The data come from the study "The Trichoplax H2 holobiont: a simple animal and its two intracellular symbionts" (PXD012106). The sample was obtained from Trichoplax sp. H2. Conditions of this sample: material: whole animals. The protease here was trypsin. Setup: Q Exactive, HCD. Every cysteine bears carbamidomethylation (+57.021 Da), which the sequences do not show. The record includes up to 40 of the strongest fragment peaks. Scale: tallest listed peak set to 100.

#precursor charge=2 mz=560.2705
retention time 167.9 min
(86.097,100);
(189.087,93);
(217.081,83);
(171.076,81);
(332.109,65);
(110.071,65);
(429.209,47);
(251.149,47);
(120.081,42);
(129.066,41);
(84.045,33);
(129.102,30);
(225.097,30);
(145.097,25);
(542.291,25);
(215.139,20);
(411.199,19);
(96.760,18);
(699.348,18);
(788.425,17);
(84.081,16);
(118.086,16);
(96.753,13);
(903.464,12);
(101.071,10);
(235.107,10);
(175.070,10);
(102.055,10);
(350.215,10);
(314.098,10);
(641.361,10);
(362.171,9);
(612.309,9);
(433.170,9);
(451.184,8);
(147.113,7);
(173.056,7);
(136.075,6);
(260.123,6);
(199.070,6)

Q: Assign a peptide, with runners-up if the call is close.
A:
1. TDDFVLHSSV 99%

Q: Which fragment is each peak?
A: imm. L/I = 86.10; a2 = 189.09; b2 = 217.08; b3 = 332.11; imm. H = 110.07; y4 = 429.21; LH internal = 251.15; imm. F = 120.08; HS internal = 225.10; y5 = 542.29; y4-H2O = 411.20; y7 = 788.43; y1 = 118.09; y8 = 903.46; SS internal = 175.07; b3-H2O = 314.10; y6 = 641.36; DFV internal = 362.17; b2-H2O = 199.07